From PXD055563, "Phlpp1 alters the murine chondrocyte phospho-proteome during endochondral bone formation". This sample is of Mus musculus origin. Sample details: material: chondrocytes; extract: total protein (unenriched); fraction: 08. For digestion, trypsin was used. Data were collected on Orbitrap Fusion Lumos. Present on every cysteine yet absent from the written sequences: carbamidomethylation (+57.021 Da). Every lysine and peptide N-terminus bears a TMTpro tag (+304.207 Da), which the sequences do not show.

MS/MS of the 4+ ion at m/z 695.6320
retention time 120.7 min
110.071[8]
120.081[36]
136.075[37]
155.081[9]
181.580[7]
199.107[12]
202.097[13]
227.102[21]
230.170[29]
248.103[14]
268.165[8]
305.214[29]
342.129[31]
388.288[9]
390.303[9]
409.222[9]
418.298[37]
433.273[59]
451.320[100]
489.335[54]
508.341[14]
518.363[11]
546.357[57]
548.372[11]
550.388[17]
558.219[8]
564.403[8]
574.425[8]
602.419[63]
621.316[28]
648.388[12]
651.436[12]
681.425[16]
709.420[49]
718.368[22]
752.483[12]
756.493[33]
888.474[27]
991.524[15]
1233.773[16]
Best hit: QLYPESGFPEDFSILTTVK
Match confidence: good
Next best: none found
Modified residues: only the fixed ones; Precursor error: +0.4 ppm; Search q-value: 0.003; Protein match: Collagen alpha-1(V) chain (Col5a1, O88207); Protein's organism: Mus musculus; Neutral mass: 2778.499 Da; Residues the ladder does not order: P4-L15
Assigned peaks: 451.320 -> y1 | 550.388 -> y2 | 651.436 -> y3 | 752.483 -> y4 | 433.273 -> b1 | 546.357 -> b2 | 709.420 -> b3 | 518.363 -> a2 | 681.425 -> a3 | 199.107 -> int(PE-CO) | 227.102 -> int(PE) | 342.129 -> int(PED) | 120.081 -> immonium F | 136.075 -> immonium Y | 305.214 -> intact tag